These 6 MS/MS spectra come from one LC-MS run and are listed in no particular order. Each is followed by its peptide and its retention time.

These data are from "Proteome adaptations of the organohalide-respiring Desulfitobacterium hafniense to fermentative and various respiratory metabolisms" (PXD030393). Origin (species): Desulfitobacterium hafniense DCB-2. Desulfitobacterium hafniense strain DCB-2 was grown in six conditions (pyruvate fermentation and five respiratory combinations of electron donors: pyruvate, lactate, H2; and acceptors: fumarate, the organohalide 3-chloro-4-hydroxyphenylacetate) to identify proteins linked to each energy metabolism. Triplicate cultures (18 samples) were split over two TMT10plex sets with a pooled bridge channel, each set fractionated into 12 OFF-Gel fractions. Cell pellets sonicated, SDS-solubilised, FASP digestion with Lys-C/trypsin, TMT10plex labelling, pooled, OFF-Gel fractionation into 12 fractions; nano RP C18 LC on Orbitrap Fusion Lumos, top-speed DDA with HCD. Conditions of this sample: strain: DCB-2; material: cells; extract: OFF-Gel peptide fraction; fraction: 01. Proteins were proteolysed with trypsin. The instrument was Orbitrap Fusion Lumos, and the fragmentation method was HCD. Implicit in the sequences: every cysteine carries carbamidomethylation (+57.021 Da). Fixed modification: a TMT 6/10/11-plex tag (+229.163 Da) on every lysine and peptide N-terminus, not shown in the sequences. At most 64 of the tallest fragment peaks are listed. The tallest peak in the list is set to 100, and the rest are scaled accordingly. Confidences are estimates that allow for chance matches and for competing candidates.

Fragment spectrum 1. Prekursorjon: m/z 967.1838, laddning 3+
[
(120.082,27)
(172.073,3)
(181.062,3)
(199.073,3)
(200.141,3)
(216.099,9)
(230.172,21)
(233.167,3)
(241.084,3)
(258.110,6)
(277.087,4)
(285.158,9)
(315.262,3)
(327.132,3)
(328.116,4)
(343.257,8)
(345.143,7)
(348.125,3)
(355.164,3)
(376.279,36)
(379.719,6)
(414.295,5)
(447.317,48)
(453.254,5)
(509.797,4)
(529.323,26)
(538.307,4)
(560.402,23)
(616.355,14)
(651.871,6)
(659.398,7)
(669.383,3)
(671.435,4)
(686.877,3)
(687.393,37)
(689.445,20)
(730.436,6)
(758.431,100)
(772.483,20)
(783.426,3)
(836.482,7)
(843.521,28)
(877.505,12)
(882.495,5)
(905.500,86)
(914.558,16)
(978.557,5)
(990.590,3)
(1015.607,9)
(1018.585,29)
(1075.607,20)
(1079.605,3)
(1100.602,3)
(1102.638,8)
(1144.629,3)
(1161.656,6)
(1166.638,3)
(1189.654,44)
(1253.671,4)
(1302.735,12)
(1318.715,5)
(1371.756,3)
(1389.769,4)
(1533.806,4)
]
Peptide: LADSAAFLGNISQESSTAAM[+15.9949]EIAK (confidence 99%)
Peak labels:
[
(120.082,27) "immonium F"
(172.073,3) "int. GN"
(181.062,3) "unknown"
(199.073,3) "unknown"
(200.141,3) "unknown"
(216.099,9) "int. SQ"
(230.172,21) "tag ion"
(233.167,3) "unknown"
(241.084,3) "unknown"
(258.110,6) "int. QE"
(277.087,4) "int. M[+15.9949]E"
(285.158,9) "int. LGN"
(315.262,3) "a1"
(327.132,3) "int. SQE-H2O"
(328.116,4) "unknown"
(343.257,8) "b1"
(345.143,7) "int. SQE"
(348.125,3) "int. AM[+15.9949]E"
(355.164,3) "unknown"
(376.279,36) "y1"
(379.719,6) "unknown"
(414.295,5) "b2"
(447.317,48) "y2"
(453.254,5) "unknown"
(509.797,4) "unknown"
(529.323,26) "b3"
(538.307,4) "unknown"
(560.402,23) "y3"
(616.355,14) "b4"
(651.871,6) "unknown"
(659.398,7) "a5"
(669.383,3) "b5-H2O"
(671.435,4) "y4-H2O"
(686.877,3) "unknown"
(687.393,37) "b5"
(689.445,20) "y4"
(730.436,6) "a6"
(758.431,100) "b6"
(772.483,20) "y5-CH4SO"
(783.426,3) "unknown"
(836.482,7) "y5"
(843.521,28) "y6-CH4SO"
(877.505,12) "a7"
(882.495,5) "unknown"
(905.500,86) "b7"
(914.558,16) "y7-CH4SO"
(978.557,5) "y7"
(990.590,3) "a8"
(1015.607,9) "y8-CH4SO"
(1018.585,29) "b8"
(1075.607,20) "b9"
(1079.605,3) "y8"
(1100.602,3) "unknown"
(1102.638,8) "y9-CH4SO"
(1144.629,3) "unknown"
(1161.656,6) "a10"
(1166.638,3) "y9"
(1189.654,44) "b10"
(1253.671,4) "y10"
(1302.735,12) "b11"
(1318.715,5) "y11-CH4SO"
(1371.756,3) "b12-H2O"
(1389.769,4) "b12"
(1533.806,4) "y13-CH4SO"
]
Elution time: 114.6 minutes

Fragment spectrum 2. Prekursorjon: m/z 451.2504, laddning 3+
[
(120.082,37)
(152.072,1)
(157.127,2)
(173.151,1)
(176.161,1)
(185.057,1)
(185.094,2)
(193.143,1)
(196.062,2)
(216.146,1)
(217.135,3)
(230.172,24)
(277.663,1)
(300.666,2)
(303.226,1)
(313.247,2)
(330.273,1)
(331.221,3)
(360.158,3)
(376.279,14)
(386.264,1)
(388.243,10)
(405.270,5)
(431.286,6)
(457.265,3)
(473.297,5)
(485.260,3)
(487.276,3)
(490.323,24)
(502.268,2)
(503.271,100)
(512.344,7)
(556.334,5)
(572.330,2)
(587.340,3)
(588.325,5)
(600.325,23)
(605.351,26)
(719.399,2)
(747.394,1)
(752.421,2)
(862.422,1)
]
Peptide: TGDPFDNK (confidence 99%)
Peak labels:
[
(120.082,37) "immonium F"
(152.072,1) "unknown"
(157.127,2) "unknown"
(173.151,1) "unknown"
(176.161,1) "unknown"
(185.057,1) "unknown"
(185.094,2) "unknown"
(193.143,1) "unknown"
(196.062,2) "unknown"
(216.146,1) "unknown"
(217.135,3) "unknown"
(230.172,24) "tag ion"
(277.663,1) "unknown"
(300.666,2) "unknown"
(303.226,1) "a1"
(313.247,2) "unknown"
(330.273,1) "unknown"
(331.221,3) "b1"
(360.158,3) "int. DPF"
(376.279,14) "y1"
(386.264,1) "unknown"
(388.243,10) "b2"
(405.270,5) "unknown"
(431.286,6) "unknown"
(457.265,3) "unknown"
(473.297,5) "y2-NH3"
(485.260,3) "b3-H2O"
(487.276,3) "unknown"
(490.323,24) "y2"
(502.268,2) "unknown"
(503.271,100) "b3"
(512.344,7) "unknown"
(556.334,5) "unknown"
(572.330,2) "a4"
(587.340,3) "y3-H2O"
(588.325,5) "y3-NH3"
(600.325,23) "b4"
(605.351,26) "y3"
(719.399,2) "a5"
(747.394,1) "b5"
(752.421,2) "y4"
(862.422,1) "b6"
]
Elution time: 72.3 minutes

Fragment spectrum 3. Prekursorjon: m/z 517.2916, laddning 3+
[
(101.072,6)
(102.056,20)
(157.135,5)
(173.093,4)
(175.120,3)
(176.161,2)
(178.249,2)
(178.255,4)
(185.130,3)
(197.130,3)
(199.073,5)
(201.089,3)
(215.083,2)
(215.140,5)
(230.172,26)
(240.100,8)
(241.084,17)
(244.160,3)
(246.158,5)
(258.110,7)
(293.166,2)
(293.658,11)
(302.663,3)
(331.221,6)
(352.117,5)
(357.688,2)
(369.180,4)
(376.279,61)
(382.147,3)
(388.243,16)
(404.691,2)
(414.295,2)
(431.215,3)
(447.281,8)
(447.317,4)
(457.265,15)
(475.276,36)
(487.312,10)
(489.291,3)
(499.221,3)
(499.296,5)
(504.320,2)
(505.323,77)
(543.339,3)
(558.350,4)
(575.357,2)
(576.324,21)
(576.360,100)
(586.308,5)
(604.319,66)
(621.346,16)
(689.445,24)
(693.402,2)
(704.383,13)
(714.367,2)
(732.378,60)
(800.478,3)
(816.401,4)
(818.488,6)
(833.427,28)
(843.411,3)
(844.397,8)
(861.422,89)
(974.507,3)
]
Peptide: TGSEQELAEK (confidence 99%)
Peak labels:
[
(101.072,6) "immonium Q"
(102.056,20) "immonium E"
(157.135,5) "int. LA-CO"
(173.093,4) "int. AE-CO"
(175.120,3) "unknown"
(176.161,2) "unknown"
(178.249,2) "unknown"
(178.255,4) "unknown"
(185.130,3) "int. LA"
(197.130,3) "unknown"
(199.073,5) "unknown"
(201.089,3) "int. AE"
(215.083,2) "unknown"
(215.140,5) "unknown"
(230.172,26) "tag ion"
(240.100,8) "int. EQ-H2O"
(241.084,17) "unknown"
(244.160,3) "y2-H2O^2+"
(246.158,5) "unknown"
(258.110,7) "int. EQ"
(293.166,2) "unknown"
(293.658,11) "unknown"
(302.663,3) "unknown"
(331.221,6) "b1"
(352.117,5) "unknown"
(357.688,2) "unknown"
(369.180,4) "unknown"
(376.279,61) "y1"
(382.147,3) "unknown"
(388.243,16) "b2"
(404.691,2) "unknown"
(414.295,2) "unknown"
(431.215,3) "unknown"
(447.281,8) "a3"
(447.317,4) "unknown"
(457.265,15) "b3-H2O"
(475.276,36) "b3"
(487.312,10) "y2-H2O"
(489.291,3) "unknown"
(499.221,3) "unknown"
(499.296,5) "unknown"
(504.320,2) "unknown"
(505.323,77) "y2"
(543.339,3) "unknown"
(558.350,4) "y3-H2O"
(575.357,2) "unknown"
(576.324,21) "a4"
(576.360,100) "y3"
(586.308,5) "b4-H2O"
(604.319,66) "b4"
(621.346,16) "unknown"
(689.445,24) "y4"
(693.402,2) "unknown"
(704.383,13) "a5"
(714.367,2) "b5-H2O"
(732.378,60) "b5"
(800.478,3) "y5-H2O"
(816.401,4) "unknown"
(818.488,6) "y5"
(833.427,28) "a6"
(843.411,3) "b6-H2O"
(844.397,8) "b6-NH3"
(861.422,89) "b6"
(974.507,3) "b7"
]
Elution time: 63.3 minutes

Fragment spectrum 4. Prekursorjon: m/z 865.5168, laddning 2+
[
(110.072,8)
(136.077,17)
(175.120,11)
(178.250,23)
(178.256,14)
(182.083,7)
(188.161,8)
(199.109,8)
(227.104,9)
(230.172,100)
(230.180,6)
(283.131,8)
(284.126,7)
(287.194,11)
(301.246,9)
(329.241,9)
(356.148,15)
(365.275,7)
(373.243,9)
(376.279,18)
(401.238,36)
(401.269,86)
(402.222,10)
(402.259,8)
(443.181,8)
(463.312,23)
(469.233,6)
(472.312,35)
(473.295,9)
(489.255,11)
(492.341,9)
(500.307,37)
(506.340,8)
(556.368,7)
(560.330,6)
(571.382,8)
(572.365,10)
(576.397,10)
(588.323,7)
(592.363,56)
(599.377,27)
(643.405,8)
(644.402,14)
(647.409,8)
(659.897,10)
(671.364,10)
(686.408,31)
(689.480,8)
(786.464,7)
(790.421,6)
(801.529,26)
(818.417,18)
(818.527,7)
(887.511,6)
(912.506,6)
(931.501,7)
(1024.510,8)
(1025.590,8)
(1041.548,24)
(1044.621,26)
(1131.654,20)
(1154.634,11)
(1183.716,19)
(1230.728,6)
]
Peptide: GNVVSPEEIISK (confidence 99%)
Peak labels:
[
(110.072,8) "unknown"
(136.077,17) "unknown"
(175.120,11) "unknown"
(178.250,23) "unknown"
(178.256,14) "unknown"
(182.083,7) "unknown"
(188.161,8) "unknown"
(199.109,8) "unknown"
(227.104,9) "unknown"
(230.172,100) "tag ion"
(230.180,6) "unknown"
(283.131,8) "unknown"
(284.126,7) "unknown"
(287.194,11) "b1"
(301.246,9) "unknown"
(329.241,9) "unknown"
(356.148,15) "int. PEE"
(365.275,7) "unknown"
(373.243,9) "a2"
(376.279,18) "y1"
(401.238,36) "b2"
(401.269,86) "unknown"
(402.222,10) "unknown"
(402.259,8) "unknown"
(443.181,8) "int. SPEE"
(463.312,23) "y2"
(469.233,6) "int. PEEI"
(472.312,35) "a3"
(473.295,9) "unknown"
(489.255,11) "unknown"
(492.341,9) "unknown"
(500.307,37) "b3"
(506.340,8) "unknown"
(556.368,7) "unknown"
(560.330,6) "unknown"
(571.382,8) "a4"
(572.365,10) "unknown"
(576.397,10) "y3"
(588.323,7) "unknown"
(592.363,56) "unknown"
(599.377,27) "b4"
(643.405,8) "unknown"
(644.402,14) "unknown"
(647.409,8) "unknown"
(659.897,10) "unknown"
(671.364,10) "unknown"
(686.408,31) "b5"
(689.480,8) "y4"
(786.464,7) "unknown"
(790.421,6) "unknown"
(801.529,26) "unknown"
(818.417,18) "unknown"
(818.527,7) "y5"
(887.511,6) "unknown"
(912.506,6) "b7"
(931.501,7) "unknown"
(1024.510,8) "unknown"
(1025.590,8) "unknown"
(1041.548,24) "b8"
(1044.621,26) "y7"
(1131.654,20) "y8"
(1154.634,11) "b9"
(1183.716,19) "unknown"
(1230.728,6) "y9"
]
Elution time: 90.9 minutes

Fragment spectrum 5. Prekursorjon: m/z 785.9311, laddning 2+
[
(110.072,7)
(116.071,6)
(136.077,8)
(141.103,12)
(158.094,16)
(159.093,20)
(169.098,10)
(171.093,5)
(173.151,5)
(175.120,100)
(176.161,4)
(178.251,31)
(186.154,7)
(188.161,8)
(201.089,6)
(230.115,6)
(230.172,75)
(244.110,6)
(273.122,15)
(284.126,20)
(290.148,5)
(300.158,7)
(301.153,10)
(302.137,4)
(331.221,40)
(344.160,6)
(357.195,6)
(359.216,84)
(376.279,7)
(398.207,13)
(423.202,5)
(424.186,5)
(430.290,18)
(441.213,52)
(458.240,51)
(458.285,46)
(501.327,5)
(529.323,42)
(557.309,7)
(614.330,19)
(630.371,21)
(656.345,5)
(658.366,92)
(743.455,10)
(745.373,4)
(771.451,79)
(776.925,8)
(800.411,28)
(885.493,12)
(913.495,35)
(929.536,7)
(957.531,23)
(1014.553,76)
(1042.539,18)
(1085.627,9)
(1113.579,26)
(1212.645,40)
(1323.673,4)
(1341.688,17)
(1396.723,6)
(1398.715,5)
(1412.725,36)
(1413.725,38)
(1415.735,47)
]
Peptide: EVAELWGVPADR (confidence 99%)
Peak labels:
[
(110.072,7) "unknown"
(116.071,6) "unknown"
(136.077,8) "unknown"
(141.103,12) "int. PA-CO"
(158.094,16) "y1-NH3"
(159.093,20) "immonium W"
(169.098,10) "int. PA"
(171.093,5) "unknown"
(173.151,5) "unknown"
(175.120,100) "y1"
(176.161,4) "unknown"
(178.251,31) "unknown"
(186.154,7) "unknown"
(188.161,8) "unknown"
(201.089,6) "int. AE"
(230.115,6) "unknown"
(230.172,75) "tag ion"
(244.110,6) "int. WG"
(273.122,15) "y2-NH3"
(284.126,20) "int. PAD"
(290.148,5) "y2"
(300.158,7) "int. VAE"
(301.153,10) "unknown"
(302.137,4) "unknown"
(331.221,40) "a1"
(344.160,6) "y3-NH3"
(357.195,6) "int. LWG"
(359.216,84) "b1"
(376.279,7) "unknown"
(398.207,13) "unknown"
(423.202,5) "unknown"
(424.186,5) "unknown"
(430.290,18) "a2"
(441.213,52) "y4-NH3"
(458.240,51) "y4"
(458.285,46) "b2"
(501.327,5) "a3"
(529.323,42) "b3"
(557.309,7) "y5"
(614.330,19) "y6"
(630.371,21) "a4"
(656.345,5) "unknown"
(658.366,92) "b4"
(743.455,10) "a5"
(745.373,4) "unknown"
(771.451,79) "b5"
(776.925,8) "precursor-H2O^2+"
(800.411,28) "y7"
(885.493,12) "unknown"
(913.495,35) "y8"
(929.536,7) "a6"
(957.531,23) "b6"
(1014.553,76) "b7"
(1042.539,18) "y9"
(1085.627,9) "unknown"
(1113.579,26) "y10"
(1212.645,40) "y11"
(1323.673,4) "unknown"
(1341.688,17) "unknown"
(1396.723,6) "unknown"
(1398.715,5) "unknown"
(1412.725,36) "unknown"
(1413.725,38) "unknown"
(1415.735,47) "unknown"
]
Elution time: 95.1 minutes

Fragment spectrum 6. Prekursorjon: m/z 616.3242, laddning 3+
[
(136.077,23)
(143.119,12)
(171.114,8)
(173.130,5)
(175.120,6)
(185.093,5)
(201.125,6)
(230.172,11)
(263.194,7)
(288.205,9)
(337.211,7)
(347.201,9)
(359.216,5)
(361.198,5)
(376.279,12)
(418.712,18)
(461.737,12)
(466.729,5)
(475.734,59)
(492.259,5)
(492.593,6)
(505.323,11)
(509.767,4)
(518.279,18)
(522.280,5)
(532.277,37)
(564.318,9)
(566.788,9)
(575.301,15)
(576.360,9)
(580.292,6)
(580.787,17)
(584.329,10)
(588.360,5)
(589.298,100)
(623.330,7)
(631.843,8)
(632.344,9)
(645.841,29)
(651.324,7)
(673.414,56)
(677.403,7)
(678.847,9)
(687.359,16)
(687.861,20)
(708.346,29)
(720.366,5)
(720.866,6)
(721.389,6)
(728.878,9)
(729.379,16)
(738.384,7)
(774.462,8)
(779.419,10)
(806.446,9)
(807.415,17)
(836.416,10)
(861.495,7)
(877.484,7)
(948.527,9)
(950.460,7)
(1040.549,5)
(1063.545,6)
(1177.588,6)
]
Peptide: EYEGVYAEIFELR (confidence 99%)
Peak labels:
[
(136.077,23) "immonium Y"
(143.119,12) "unknown"
(171.114,8) "unknown"
(173.130,5) "unknown"
(175.120,6) "y1"
(185.093,5) "unknown"
(201.125,6) "unknown"
(230.172,11) "tag ion"
(263.194,7) "unknown"
(288.205,9) "y2"
(337.211,7) "unknown"
(347.201,9) "unknown"
(359.216,5) "b1"
(361.198,5) "unknown"
(376.279,12) "unknown"
(418.712,18) "unknown"
(461.737,12) "unknown"
(466.729,5) "unknown"
(475.734,59) "unknown"
(492.259,5) "unknown"
(492.593,6) "unknown"
(505.323,11) "unknown"
(509.767,4) "unknown"
(518.279,18) "unknown"
(522.280,5) "b2"
(532.277,37) "unknown"
(564.318,9) "y4"
(566.788,9) "unknown"
(575.301,15) "unknown"
(576.360,9) "unknown"
(580.292,6) "unknown"
(580.787,17) "unknown"
(584.329,10) "unknown"
(588.360,5) "unknown"
(589.298,100) "unknown"
(623.330,7) "a3"
(631.843,8) "unknown"
(632.344,9) "unknown"
(645.841,29) "unknown"
(651.324,7) "b3"
(673.414,56) "unknown"
(677.403,7) "y5"
(678.847,9) "unknown"
(687.359,16) "unknown"
(687.861,20) "unknown"
(708.346,29) "b4"
(720.366,5) "unknown"
(720.866,6) "unknown"
(721.389,6) "unknown"
(728.878,9) "unknown"
(729.379,16) "unknown"
(738.384,7) "unknown"
(774.462,8) "unknown"
(779.419,10) "a5"
(806.446,9) "y6"
(807.415,17) "b5"
(836.416,10) "unknown"
(861.495,7) "unknown"
(877.484,7) "y7"
(948.527,9) "unknown"
(950.460,7) "unknown"
(1040.549,5) "y8"
(1063.545,6) "unknown"
(1177.588,6) "unknown"
]
Elution time: 112.8 minutes